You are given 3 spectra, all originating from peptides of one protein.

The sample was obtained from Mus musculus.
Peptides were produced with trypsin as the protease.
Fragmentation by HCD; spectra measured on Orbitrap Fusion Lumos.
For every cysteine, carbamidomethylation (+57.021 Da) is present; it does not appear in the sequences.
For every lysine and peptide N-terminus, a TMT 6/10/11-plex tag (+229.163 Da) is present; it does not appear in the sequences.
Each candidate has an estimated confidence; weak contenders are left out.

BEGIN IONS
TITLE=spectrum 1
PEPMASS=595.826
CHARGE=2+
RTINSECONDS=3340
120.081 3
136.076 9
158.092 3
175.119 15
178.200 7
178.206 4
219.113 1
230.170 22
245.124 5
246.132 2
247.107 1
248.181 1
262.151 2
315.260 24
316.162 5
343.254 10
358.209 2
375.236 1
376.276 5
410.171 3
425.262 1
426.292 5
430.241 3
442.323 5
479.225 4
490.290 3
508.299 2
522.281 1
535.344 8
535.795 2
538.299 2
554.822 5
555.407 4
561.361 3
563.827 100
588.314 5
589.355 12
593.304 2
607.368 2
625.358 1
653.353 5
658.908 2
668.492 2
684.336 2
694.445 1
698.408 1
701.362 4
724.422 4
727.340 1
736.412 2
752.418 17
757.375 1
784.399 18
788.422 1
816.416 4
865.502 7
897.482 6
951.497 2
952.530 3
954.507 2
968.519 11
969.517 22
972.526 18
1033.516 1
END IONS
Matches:
1. IM(+15.99)YYLSR [99%]
Fragment assignments:
parent-CH4SO 2+	563.83
a1	315.26
intact tag	230.17
y6-CH4SO	784.40
b4-CH4SO	752.42
y1	175.12
b3-CH4SO	589.36
b1	343.25
imm. Y	136.08
b5-CH4SO	865.50
y2-NH3	245.12
b2-CH4SO	426.29
b3	653.35
y5	701.36
b4	816.42
y1-NH3	158.09
b2	490.29
b6-CH4SO	952.53
y4	538.30
y5-NH3	684.34
y2	262.15
y3-NH3	358.21
a3	625.36
a4	788.42
y3	375.24

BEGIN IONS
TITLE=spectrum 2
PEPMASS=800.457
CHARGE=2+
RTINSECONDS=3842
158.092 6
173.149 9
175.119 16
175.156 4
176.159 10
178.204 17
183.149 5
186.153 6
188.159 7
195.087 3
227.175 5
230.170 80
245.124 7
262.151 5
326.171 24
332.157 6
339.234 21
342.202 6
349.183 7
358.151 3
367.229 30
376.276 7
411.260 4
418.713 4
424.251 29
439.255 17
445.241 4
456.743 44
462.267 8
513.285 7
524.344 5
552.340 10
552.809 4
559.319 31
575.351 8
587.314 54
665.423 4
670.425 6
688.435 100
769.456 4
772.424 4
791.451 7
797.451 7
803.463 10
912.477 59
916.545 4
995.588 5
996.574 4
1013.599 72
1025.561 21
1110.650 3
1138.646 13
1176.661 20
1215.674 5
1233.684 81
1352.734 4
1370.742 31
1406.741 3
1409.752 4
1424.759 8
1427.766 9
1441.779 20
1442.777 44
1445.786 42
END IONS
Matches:
1. HGYPIDLLLSSR [99%]
Fragment assignments:
y6	688.44
y11	1233.68
intact tag	230.17
y9	1013.60
b6	912.48
b3	587.31
b6 2+	456.74
a3	559.32
b1	367.23
b2	424.25
PID internal	326.17
b7	1025.56
a1	339.23
y10	1176.66
PIDL internal	439.26
y1	175.12
b8	1138.65
y7	803.46
PIDLL internal	552.34
y4	462.27
y5	575.35
parent-H2O 2+	791.45
y3	349.18
b5	797.45
b7 2+	513.29
y2-NH3	245.12
y6-H2O	670.43
y3-NH3	332.16
IDL internal	342.20
y1-NH3	158.09
y2	262.15
y9-H2O	995.59
y11-H2O	1215.67
LL internal	227.18
y4-NH3	445.24
y8	916.55
PIDLLL internal	665.42
a5	769.46
y9-NH3	996.57
a8	1110.65

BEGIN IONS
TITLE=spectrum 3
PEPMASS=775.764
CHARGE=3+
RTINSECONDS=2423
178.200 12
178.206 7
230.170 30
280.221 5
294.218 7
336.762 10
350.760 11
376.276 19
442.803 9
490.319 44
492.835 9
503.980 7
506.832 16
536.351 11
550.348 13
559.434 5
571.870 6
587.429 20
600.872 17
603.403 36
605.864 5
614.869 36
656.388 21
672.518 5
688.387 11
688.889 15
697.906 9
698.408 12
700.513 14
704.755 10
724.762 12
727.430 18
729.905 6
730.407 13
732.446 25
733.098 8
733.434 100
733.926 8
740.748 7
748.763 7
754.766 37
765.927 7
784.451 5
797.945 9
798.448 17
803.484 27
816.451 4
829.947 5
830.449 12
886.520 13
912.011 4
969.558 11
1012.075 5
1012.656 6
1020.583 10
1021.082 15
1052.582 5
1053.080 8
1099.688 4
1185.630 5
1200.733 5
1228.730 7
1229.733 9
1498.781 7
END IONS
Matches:
1. KLPSQSEM(+15.99)M(+15.99)AEINK [99%]
Fragment assignments:
y2	490.32
y3	603.40
b7 2+	614.87
intact tag	230.17
y5	803.48
y4	732.45
b1	587.43
y1	376.28
b5 2+	506.83
b8 2+ iso1	688.89
b2	700.51
b6 2+	550.35
y6-CH4SO	886.52
b2 2+	350.76
b8 2+	688.39
b7 iso1	1229.73
b4 2+	442.80
b7	1228.73
b1 2+	294.22
b5	1012.66
a2	672.52
a7	1200.73
a1	559.43
b7-H2O 2+	605.86
b6	1099.69

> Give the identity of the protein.
Flavin-containing monooxygenase 5 (Fmo5, P97872).

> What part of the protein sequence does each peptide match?
HGYPIDLLLSSR (228-239), IMYYLSR (240-246), KLPSQSEMMAEINK (398-411).

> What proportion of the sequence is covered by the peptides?
33 of 533 amino acid residues (6%).